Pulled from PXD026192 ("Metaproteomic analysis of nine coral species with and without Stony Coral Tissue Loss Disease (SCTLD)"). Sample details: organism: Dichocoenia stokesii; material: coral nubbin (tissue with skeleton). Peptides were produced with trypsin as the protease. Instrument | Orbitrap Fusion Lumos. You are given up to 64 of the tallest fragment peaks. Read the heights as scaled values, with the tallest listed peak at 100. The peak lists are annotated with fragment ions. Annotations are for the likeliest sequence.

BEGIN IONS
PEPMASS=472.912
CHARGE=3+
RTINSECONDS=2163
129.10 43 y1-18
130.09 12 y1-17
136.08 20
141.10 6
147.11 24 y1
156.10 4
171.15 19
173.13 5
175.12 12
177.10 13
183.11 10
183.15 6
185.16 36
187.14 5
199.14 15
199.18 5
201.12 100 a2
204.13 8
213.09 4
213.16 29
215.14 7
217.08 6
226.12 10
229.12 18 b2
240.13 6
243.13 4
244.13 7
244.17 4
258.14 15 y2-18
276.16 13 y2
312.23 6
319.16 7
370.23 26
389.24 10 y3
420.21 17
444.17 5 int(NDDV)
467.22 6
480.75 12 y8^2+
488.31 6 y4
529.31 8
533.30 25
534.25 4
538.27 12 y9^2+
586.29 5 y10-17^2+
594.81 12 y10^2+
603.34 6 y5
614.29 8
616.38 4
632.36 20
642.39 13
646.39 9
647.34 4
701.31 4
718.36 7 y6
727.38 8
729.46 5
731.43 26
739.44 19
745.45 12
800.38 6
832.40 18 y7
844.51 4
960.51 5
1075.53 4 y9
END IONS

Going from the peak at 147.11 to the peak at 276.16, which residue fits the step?
Taking the difference yields 129.05, in agreement with glutamate (E), residue mass 129.04.

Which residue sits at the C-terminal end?
That is lysine (K).

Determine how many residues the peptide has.
Residues: 12.

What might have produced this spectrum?
  DLLDKNDDVIEK (prob. 99%)

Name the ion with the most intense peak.
For m/z 201.12, the assignment is a2: the first 2 residues (DL), charge 1+, minus CO.

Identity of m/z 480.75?
m/z 480.75 corresponds to y8^2+, i.e. the last 8 residues (KNDDVIEK), charge 2+.